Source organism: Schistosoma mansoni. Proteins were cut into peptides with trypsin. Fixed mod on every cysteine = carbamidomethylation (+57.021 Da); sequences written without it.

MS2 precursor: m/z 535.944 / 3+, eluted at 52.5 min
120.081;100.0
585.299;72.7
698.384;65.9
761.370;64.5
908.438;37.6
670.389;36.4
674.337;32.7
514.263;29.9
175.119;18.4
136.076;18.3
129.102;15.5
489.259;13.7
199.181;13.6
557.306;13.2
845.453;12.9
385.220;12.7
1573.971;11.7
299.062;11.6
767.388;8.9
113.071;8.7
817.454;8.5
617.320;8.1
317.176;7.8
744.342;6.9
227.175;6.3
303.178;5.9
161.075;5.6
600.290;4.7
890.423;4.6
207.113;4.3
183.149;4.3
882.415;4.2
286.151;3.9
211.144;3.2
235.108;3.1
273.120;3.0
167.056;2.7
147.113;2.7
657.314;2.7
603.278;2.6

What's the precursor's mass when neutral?
By the relation M = (m/z − 1.00728) × 3, M is 1604.810 Da.

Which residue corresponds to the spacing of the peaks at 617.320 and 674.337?
The gap amounts to 57.017; the matching residue is glycine (G) at residue mass 57.021.

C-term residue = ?
Arginine, written R.

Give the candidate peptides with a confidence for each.
RLDEAIFSGQWQR
Confidence: 0.99
Not ruled out: none

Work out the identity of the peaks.
120.08 -> imm F, 175.12 -> y1, 207.11 -> internal FS-CO, 235.11 -> internal FS, 273.12 -> internal SGQ, 286.15 -> y2-NH3, 303.18 -> y2, 385.22 -> b3, 489.26 -> y3, 514.26 -> b4, 557.31 -> a5, 585.30 -> b5, 600.29 -> y4-NH3, 617.32 -> y4, 657.31 -> y5-NH3, 670.39 -> a6, 674.34 -> y5, 698.38 -> b6, 744.34 -> y6-NH3, 761.37 -> y6, 817.45 -> a7, 845.45 -> b7, 890.42 -> y7-H2O, 908.44 -> y7

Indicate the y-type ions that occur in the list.
y1, y2, y3, y4, y5, y6 and y7.

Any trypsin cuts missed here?
missed=1; after R1.

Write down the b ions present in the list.
b3, b4, b5, b6 and b7.